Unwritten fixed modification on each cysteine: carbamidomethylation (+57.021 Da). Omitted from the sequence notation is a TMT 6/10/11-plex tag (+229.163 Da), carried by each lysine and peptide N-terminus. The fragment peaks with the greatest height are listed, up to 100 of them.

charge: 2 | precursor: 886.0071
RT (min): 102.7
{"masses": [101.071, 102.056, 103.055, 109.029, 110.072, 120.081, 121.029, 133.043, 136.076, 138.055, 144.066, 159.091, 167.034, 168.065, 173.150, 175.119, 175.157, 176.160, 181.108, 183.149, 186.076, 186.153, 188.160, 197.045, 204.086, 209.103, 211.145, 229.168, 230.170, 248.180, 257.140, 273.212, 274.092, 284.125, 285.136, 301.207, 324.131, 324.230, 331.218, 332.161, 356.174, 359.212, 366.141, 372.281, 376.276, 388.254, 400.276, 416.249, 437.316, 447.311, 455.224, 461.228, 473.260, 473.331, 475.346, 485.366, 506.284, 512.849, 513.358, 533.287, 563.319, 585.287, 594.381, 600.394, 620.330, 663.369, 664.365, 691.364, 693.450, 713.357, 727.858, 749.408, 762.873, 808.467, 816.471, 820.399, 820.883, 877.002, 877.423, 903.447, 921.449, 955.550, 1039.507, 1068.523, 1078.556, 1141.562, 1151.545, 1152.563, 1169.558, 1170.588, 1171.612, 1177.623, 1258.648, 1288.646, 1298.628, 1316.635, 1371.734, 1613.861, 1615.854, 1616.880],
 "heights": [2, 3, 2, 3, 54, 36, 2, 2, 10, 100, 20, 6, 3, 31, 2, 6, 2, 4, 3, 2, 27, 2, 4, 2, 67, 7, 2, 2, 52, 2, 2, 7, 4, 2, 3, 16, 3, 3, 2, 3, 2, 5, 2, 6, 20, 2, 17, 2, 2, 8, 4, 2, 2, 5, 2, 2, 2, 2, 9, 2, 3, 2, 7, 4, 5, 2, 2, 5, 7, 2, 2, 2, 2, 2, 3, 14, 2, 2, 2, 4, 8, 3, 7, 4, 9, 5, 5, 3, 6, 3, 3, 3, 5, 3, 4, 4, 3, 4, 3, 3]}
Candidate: AVISSEFDVFAK (prob. 99%)
PTMs: only the fixed ones
Formula: C77[13C]8H133N15[15N]2O23
Theoretical neutral mass: 1769.9969 Da
Precursor error: +1.5 ppm
Stretches of unproven order: S5-E6
Matched peaks: 102.06 imm(E); 120.08 imm(F); 230.17 tag ion; 273.21 a1; 301.21 b1; 372.28 a2; 376.28 y1; 400.28 b2; 447.31 y2; 485.37 a3; 513.36 b3; 594.38 y3; 600.39 b4; 693.45 y4; 808.47 y5; 816.47 b6; 877.00 precursor-18(2+); 955.55 y6; 1078.56 b8; 1171.61 y8; 1177.62 b9; 1258.65 y9; 1371.73 y10

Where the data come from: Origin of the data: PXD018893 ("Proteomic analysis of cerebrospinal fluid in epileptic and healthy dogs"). The sample material stems from Canis lupus familiaris. Cerebrospinal fluid proteomes of healthy dogs, dogs with idiopathic epilepsy with or without antiepileptic medication, and dogs with seizures due to structural brain abnormalities were compared. Individual samples were TMT-labelled and multiplexed with a pooled internal standard. Conditions of this sample: material: cerebrospinal fluid. Proteolysis: trypsin. Measurements were performed with Q Exactive Plus as the instrument.